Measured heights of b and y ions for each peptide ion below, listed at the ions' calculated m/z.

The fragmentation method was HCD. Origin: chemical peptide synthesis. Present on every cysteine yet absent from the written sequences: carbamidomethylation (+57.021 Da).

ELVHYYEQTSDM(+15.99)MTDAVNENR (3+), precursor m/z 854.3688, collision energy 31
m=175.119;h=100 (y_1)
m=240.134;h=8 (b_4^2)
m=243.134;h=22 (b_2)
m=266.627;h=1 (y_4^2)
m=289.162;h=31 (y_2)
m=342.202;h=6 (b_3)
m=403.198;h=4 (b_6^2)
m=418.204;h=29 (y_3)
m=467.719;h=4 (b_7^2)
m=479.261;h=10 (b_4)
m=531.748;h=4 (b_8^2)
m=532.247;h=82 (y_4)
m=582.272;h=8 (b_9^2)
m=598.755;h=5 (y_10^2)
m=631.316;h=35 (y_5)
m=642.325;h=15 (b_5)
m=683.302;h=24 (b_11^2)
m=702.353;h=53 (y_6)
m=750.309;h=1 (y_13^2)
m=805.388;h=18 (b_6)
m=814.338;h=7 (y_14^2)
m=817.380;h=61 (y_7)
m=822.339;h=9 (b_13^2)
m=872.863;h=1 (b_14^2)
m=918.428;h=91 (y_8)
m=934.430;h=21 (b_7)
m=960.391;h=2 (y_16^2)
m=1015.430;h=8 (b_17^2)
m=1049.468;h=14 (y_9)
m=1062.489;h=25 (b_8)
m=1072.451;h=1 (b_18^2)
m=1159.986;h=51 (y_19^2)
m=1163.537;h=4 (b_9)
m=1193.994;h=3 (b_20^2)
m=1196.503;h=3 (y_10)
m=1365.596;h=15 (b_11)
m=1398.562;h=2 (y_12)

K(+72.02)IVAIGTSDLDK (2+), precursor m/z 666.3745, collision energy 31
m=147.113;h=31 (y_1)
m=262.140;h=11 (y_2)
m=314.207;h=79 (b_2)
m=375.224;h=14 (y_3)
m=378.237;h=1 (b_7^2)
m=413.276;h=43 (b_3)
m=424.722;h=2 (y_8^2)
m=479.266;h=1 (b_9^2)
m=484.313;h=28 (b_4)
m=490.251;h=9 (y_4)
m=577.283;h=14 (y_5)
m=597.397;h=4 (b_5)
m=654.419;h=1 (b_6)
m=678.330;h=10 (y_6)
m=735.352;h=72 (y_7)
m=755.466;h=1 (b_7)
m=842.498;h=1 (b_8)
m=848.436;h=38 (y_8)
m=919.473;h=73 (y_9)
m=957.525;h=1 (b_9)
m=1018.542;h=100 (y_10)
m=1070.609;h=1 (b_10)
m=1131.626;h=9 (y_11)

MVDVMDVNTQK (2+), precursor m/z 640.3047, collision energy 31
m=147.113;h=23 (y_1)
m=231.116;h=49 (b_2)
m=275.171;h=7 (y_2)
m=346.143;h=100 (b_3)
m=376.219;h=30 (y_3)
m=445.212;h=13 (b_4)
m=490.262;h=23 (y_4)
m=589.330;h=26 (y_5)
m=691.279;h=6 (b_6)
m=704.357;h=39 (y_6)
m=835.398;h=75 (y_7)
m=934.466;h=25 (y_8)
m=1049.493;h=77 (y_9)
m=1133.497;h=1 (b_10)
m=1148.562;h=7 (y_10)

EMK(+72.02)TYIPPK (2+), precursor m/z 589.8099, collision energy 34
m=147.113;h=6 (y_1)
m=244.166;h=25 (y_2)
m=261.090;h=1 (b_2)
m=341.218;h=100 (y_3)
m=454.302;h=3 (y_4)
m=459.768;h=1 (y_7^2)
m=461.206;h=3 (b_3)
m=562.254;h=1 (b_4)
m=617.366;h=2 (y_5)
m=718.413;h=11 (y_6)
m=725.317;h=1 (b_5)
m=918.529;h=5 (y_7)
m=1049.570;h=1 (y_8)

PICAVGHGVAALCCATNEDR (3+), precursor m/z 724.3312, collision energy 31
m=175.119;h=61 (y_1)
m=211.144;h=55 (b_2)
m=290.146;h=20 (y_2)
m=353.162;h=1 (y_6^2)
m=368.184;h=33 (b_7^2)
m=371.175;h=27 (b_3)
m=396.695;h=77 (b_8^2)
m=419.188;h=14 (y_3)
m=433.177;h=5 (y_7^2)
m=442.212;h=11 (b_4)
m=446.229;h=41 (b_9^2)
m=481.747;h=100 (b_10^2)
m=513.192;h=14 (y_8^2)
m=517.266;h=53 (b_11^2)
m=533.231;h=23 (y_4)
m=541.280;h=7 (b_5)
m=569.734;h=5 (y_9^2)
m=573.808;h=6 (b_12^2)
m=598.302;h=11 (b_6)
m=634.279;h=35 (y_5)
m=705.316;h=51 (y_6)
m=735.361;h=9 (b_7)
m=769.357;h=1 (b_15^2)
m=787.346;h=13 (y_14^2)
m=792.382;h=10 (b_8)
m=815.857;h=6 (y_15^2)
m=819.881;h=1 (b_16^2)
m=865.347;h=98 (y_7)
m=891.451;h=13 (b_9)
m=900.909;h=10 (y_17^2)
m=941.424;h=4 (b_18^2)
m=962.488;h=18 (b_10)
m=980.925;h=33 (y_18^2)
m=998.937;h=1 (b_19^2)
m=1025.378;h=70 (y_8)
m=1033.525;h=34 (b_11)
m=1037.467;h=4 (y_19^2)
m=1138.462;h=37 (y_9)
m=1146.609;h=26 (b_12)
m=1209.499;h=25 (y_10)
m=1280.536;h=46 (y_11)
m=1306.640;h=1 (b_13)
m=1379.604;h=4 (y_12)
m=1436.626;h=17 (y_13)
m=1630.706;h=2 (y_15)

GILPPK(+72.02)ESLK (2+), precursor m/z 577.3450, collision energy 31
m=147.113;h=36 (y_1)
m=171.113;h=40 (b_2)
m=284.197;h=10 (b_3)
m=347.229;h=16 (y_3)
m=387.224;h=8 (y_6^2)
m=404.234;h=1 (b_7^2)
m=435.750;h=100 (y_7^2)
m=447.750;h=1 (b_8^2)
m=476.271;h=6 (y_4)
m=492.292;h=1 (y_8^2)
m=676.388;h=15 (y_5)
m=773.440;h=27 (y_6)
m=870.493;h=72 (y_7)
m=983.577;h=7 (y_8)

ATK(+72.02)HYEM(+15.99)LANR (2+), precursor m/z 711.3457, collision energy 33
m=173.092;h=9 (b_2)
m=175.119;h=49 (y_1)
m=289.162;h=16 (y_2)
m=360.199;h=23 (y_3)
m=373.208;h=18 (b_3)
m=473.283;h=25 (y_4)
m=510.267;h=32 (b_4)
m=525.245;h=75 (y_8^2)
m=620.318;h=18 (y_5)
m=625.303;h=38 (y_9^2)
m=673.330;h=17 (b_5)
m=675.827;h=13 (y_10^2)
m=749.361;h=40 (y_6)
m=802.373;h=17 (b_6)
m=912.424;h=100 (y_7)
m=949.408;h=8 (b_7)
m=1049.483;h=66 (y_8)

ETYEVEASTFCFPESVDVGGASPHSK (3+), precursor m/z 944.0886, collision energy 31
m=147.113;h=23 (y_1)
m=231.098;h=32 (b_2)
m=234.145;h=20 (y_2)
m=278.148;h=7 (y_5^2)
m=313.666;h=5 (y_6^2)
m=371.204;h=38 (y_3)
m=394.161;h=29 (b_3)
m=420.222;h=9 (y_9^2)
m=468.257;h=70 (y_4)
m=523.203;h=15 (b_4)
m=555.289;h=21 (y_5)
m=622.272;h=17 (b_5)
m=626.326;h=13 (y_6)
m=683.347;h=20 (y_7)
m=740.369;h=83 (y_8)
m=751.314;h=1 (b_6)
m=757.368;h=14 (y_15^2)
m=822.352;h=8 (b_7)
m=839.437;h=16 (y_9)
m=909.384;h=14 (b_8)
m=954.464;h=53 (y_10)
m=1004.957;h=18 (y_19^2)
m=1010.431;h=2 (b_9)
m=1104.997;h=12 (y_21^2)
m=1140.564;h=31 (y_12)
m=1317.530;h=2 (b_11)
m=1366.660;h=100 (y_14)
m=1513.728;h=4 (y_15)
m=1673.759;h=5 (y_16)
m=1820.827;h=2 (y_17)

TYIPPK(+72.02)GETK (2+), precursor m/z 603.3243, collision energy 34
m=147.113;h=5 (y_1)
m=248.160;h=4 (y_2)
m=265.118;h=49 (b_2)
m=366.200;h=3 (y_6^2)
m=378.202;h=2 (b_3)
m=414.727;h=28 (y_7^2)
m=415.226;h=9 (b_7^2)
m=434.225;h=3 (y_4)
m=471.269;h=1 (y_8^2)
m=634.341;h=4 (y_5)
m=731.393;h=23 (y_6)
m=828.446;h=100 (y_7)
m=829.445;h=34 (b_7)
m=941.530;h=9 (y_8)

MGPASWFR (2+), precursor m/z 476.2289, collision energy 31
m=175.119;h=27 (y_1)
m=189.069;h=22 (b_2)
m=286.122;h=8 (b_3)
m=298.153;h=2 (y_4^2)
m=322.187;h=9 (y_2)
m=357.159;h=4 (b_4)
m=382.198;h=76 (y_6^2)
m=410.709;h=9 (y_7^2)
m=444.191;h=1 (b_5)
m=508.267;h=18 (y_3)
m=595.299;h=100 (y_4)
m=666.336;h=68 (y_5)
m=763.389;h=40 (y_6)
m=820.410;h=80 (y_7)